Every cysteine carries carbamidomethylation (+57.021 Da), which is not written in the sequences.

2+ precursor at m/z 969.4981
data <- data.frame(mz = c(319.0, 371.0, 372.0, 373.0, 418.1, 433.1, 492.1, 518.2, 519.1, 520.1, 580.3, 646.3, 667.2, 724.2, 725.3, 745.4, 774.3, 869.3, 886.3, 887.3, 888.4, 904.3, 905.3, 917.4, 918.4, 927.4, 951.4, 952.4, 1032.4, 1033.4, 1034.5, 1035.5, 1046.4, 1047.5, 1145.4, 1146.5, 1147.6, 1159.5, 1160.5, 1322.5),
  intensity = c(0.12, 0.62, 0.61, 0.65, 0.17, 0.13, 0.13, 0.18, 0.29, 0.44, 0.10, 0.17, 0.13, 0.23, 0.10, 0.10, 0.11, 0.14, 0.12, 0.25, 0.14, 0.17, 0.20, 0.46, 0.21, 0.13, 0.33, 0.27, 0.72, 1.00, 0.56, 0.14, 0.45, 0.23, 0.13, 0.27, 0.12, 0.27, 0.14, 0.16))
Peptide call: TLVTNSYIEGDVDIVSGR, 90%
Modified residues: none
Formula: C83H136N22O31
Calculated monoisotopic mass: 1936.9742 Da
Intensity explained: 24%
Bond coverage: 8 of 17
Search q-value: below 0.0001
Species: Escherichia coli
Precursor neutral mass: 1936.982 Da
Fragment matches: 319.0 -> y3, 418.1 -> y4, 580.3 -> y11++, 646.3 -> y6, 745.4 -> y7, 917.4 -> y9, 918.4 -> y9 isotope, 1046.4 -> y10, 1047.5 -> y10 isotope, 1159.5 -> y11, 1160.5 -> y11 isotope, 1322.5 -> y12

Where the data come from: The sample was obtained from Escherichia coli. Sample conditions: material: cells. Enzyme used for proteolysis: trypsin. Spectra from LTQ Orbitrap Elite, fragmentation method CID. Fragments were measured at unit resolution, so match them within 0.5 m/z.